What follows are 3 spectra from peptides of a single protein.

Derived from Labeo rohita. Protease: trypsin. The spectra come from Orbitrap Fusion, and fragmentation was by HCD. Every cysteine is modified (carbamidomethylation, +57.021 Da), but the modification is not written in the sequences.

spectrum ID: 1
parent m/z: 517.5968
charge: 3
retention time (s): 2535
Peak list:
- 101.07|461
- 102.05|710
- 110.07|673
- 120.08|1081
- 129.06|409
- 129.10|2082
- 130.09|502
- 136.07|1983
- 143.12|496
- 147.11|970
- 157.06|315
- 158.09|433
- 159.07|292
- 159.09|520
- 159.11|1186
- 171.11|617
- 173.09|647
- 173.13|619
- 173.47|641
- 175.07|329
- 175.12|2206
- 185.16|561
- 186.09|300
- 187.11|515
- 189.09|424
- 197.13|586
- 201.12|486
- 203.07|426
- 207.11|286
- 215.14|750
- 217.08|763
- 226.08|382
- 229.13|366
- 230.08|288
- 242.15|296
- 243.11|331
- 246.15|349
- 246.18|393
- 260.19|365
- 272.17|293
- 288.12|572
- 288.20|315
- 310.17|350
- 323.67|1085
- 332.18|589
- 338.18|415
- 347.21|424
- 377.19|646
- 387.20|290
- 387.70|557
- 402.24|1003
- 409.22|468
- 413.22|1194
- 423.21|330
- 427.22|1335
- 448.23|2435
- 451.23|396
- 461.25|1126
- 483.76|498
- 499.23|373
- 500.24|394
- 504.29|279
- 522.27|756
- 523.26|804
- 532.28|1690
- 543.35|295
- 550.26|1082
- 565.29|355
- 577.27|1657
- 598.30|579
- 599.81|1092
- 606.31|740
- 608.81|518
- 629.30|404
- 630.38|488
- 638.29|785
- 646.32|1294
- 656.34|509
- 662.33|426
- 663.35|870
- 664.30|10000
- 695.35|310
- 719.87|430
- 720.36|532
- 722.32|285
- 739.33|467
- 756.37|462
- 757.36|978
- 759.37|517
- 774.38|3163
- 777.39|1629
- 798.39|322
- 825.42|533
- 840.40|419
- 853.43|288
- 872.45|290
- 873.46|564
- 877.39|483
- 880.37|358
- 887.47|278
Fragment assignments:
175.12  y1 +R
246.15  y2 +A
377.19  y3 +M
448.23  y4 +A
577.27  y5 +E
664.30  y6 +S
777.39  y7 +I
347.21  b3 +KFA
461.25  b5 +GG
532.28  b6 +A
323.67  b7²⁺ +N
774.38  b8 +Q
387.70  b8²⁺
887.47  b9 +I
158.09  y1-NH3
229.13  y2-NH3
759.37  y7-H2O
629.30  b7-NH3
756.37  b8-H2O
757.36  b8-NH3
504.29  a6
129.06  AG internal
173.13  IS-CO internal
186.09  AN internal
189.09  SE-CO internal
201.12  IS internal
217.08  SE internal
242.15  QI internal
243.11  NQ internal
288.12  SEA internal
101.07  Q immonium
102.05  E immonium
120.08  F immonium
Candidate: KFAGGANQISEAMAR, probability 99%

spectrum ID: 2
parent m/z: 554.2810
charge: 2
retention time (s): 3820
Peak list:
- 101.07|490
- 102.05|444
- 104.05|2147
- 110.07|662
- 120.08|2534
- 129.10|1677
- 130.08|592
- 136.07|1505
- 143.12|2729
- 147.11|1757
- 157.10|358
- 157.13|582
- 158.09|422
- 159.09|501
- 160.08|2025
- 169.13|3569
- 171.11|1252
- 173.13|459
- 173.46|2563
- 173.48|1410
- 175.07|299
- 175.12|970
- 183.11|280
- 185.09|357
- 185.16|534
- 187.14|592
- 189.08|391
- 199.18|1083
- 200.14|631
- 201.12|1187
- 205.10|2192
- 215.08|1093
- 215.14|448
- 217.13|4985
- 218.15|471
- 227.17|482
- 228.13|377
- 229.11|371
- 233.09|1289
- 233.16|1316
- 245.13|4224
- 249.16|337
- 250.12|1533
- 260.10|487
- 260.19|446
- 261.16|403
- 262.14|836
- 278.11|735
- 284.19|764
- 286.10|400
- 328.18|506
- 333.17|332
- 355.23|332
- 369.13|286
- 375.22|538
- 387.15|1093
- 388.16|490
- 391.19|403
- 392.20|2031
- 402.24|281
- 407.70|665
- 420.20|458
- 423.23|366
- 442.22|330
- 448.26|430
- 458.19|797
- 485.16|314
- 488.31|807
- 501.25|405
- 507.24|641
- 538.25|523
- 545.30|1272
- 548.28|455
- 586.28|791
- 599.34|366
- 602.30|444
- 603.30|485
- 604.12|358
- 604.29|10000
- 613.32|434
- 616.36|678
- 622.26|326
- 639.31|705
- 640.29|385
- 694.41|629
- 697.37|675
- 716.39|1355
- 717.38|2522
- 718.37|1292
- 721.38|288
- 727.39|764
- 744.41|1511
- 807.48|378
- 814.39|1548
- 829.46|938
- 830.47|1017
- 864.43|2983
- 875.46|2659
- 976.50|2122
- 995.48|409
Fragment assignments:
147.11  y1 +K
262.14  y2 +D
375.22  y3 +L
488.31  y4 +L
616.36  y5 +Q
744.41  y6 +Q
875.46  y7 +M
976.50  y8 +T
233.09  b2 +MT
129.10  y1-H2O
130.08  y1-NH3
599.34  y5-NH3
727.39  y6-NH3
215.08  b2-H2O
205.10  a2
101.07  Q immonium
104.05  M immonium
Candidate: MTMQQLLDK, probability 99%
Probably mixed in: LMFIPSSDAK (2+, m/z 554.79): y2 218.15, b2 245.13, y3 333.17, b3 392.20, y4 420.20, y5 507.24, y6 604.29, y8 864.43

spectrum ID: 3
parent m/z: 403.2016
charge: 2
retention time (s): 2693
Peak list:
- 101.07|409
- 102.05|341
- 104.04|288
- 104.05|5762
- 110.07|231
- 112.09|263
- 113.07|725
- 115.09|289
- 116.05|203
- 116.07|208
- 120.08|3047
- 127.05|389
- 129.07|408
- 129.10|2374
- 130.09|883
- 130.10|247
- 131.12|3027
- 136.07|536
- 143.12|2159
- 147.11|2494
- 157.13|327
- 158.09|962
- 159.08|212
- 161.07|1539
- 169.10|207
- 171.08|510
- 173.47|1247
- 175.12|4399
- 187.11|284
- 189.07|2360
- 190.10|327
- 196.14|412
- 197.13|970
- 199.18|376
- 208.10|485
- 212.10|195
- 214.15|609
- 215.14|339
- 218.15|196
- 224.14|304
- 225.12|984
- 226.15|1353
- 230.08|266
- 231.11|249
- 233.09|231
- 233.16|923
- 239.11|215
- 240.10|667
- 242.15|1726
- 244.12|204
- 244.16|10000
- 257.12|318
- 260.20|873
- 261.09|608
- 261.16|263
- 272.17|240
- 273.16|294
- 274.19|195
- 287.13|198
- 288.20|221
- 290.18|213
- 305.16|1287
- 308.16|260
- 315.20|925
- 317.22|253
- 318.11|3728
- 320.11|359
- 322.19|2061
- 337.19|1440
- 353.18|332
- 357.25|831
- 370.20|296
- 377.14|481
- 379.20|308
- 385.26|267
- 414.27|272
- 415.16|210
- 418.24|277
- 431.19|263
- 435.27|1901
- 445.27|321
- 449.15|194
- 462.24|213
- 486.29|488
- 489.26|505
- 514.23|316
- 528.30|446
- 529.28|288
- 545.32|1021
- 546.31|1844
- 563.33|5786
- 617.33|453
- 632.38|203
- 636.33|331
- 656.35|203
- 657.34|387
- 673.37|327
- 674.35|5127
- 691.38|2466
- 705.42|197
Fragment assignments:
147.11  y1 +K
244.16  y2 +P
357.25  y3 +I
486.29  y4 +E
617.33  y5 +M
674.35  y6 +G
189.07  b2 +MG
320.11  b3 +M
449.15  b4 +E
129.10  y1-H2O
130.09  y1-NH3
226.15  y2-H2O
161.07  a2
318.11  GME internal
431.19  GMEI internal
102.05  E immonium
104.05  M immonium
Candidate: MGMEIPK, probability 99%

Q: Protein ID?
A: Amine oxidase (ROHU_018650, A0A498N7T6).

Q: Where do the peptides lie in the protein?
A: MGMEIPK (126-132), MTMQQLLDK (147-155), KFAGGANQISEAMAR (210-224).

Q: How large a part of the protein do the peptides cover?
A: 31 of the 501 residues, or 6%.